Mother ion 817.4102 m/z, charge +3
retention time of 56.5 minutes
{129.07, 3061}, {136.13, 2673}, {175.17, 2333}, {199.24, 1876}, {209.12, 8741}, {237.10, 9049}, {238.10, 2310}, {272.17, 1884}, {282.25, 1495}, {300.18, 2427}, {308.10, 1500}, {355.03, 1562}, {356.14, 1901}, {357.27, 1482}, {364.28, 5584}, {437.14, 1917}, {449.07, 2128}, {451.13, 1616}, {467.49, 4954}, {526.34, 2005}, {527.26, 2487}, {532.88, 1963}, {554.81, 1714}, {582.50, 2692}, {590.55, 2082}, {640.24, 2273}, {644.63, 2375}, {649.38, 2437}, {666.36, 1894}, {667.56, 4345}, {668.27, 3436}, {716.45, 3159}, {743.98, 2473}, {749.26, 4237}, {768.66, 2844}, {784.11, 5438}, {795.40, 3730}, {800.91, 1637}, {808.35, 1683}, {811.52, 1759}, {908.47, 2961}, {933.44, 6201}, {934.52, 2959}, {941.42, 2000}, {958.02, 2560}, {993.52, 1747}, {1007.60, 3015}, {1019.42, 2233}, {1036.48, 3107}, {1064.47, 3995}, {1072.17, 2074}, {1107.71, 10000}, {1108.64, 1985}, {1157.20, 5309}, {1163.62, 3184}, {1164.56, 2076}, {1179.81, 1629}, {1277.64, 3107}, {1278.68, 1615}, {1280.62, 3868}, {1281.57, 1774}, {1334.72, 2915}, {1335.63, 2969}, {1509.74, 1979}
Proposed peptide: HVAEVLEYTKDEQLESLYQR
Confidence: 99%
Mods: none
Precursor mass error: -1.5 ppm
Share of listed intensity explained: 40%
Measured neutral mass: 2449.209 Da
Order not fixed by the main ion series: E7-Y8, T9-K10, D11-E12, S16-Q19
What each peak is: imm(Y) 136.13 | y1 175.17 | a2 209.12 | b2 237.10 | b3 308.10 | b4 437.14 | b6 649.38 | y5 666.36 | y6 795.40 | precursor-18(3+) 811.52 | y7 908.47 | b8 941.42 | y15(2+) 958.02 | y16(2+) 1007.60 | y8-17 1019.42 | y8 1036.48 | y17(2+) 1072.17 | y18(2+) 1107.71 | y19(2+) 1157.20 | y10 1280.62 | y10 M+1 1281.57 | y12 1509.74

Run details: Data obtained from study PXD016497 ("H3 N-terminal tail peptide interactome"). The material is from Xenopus laevis. Sample details: material: egg extract; extract: biotinylated H3.3 N-terminal tail peptide pull-down, streptavidin beads. Protein cleavage by trypsin. Measured on Orbitrap Fusion (HCD). Low-resolution MS/MS; allow 0.5 m/z on fragment masses.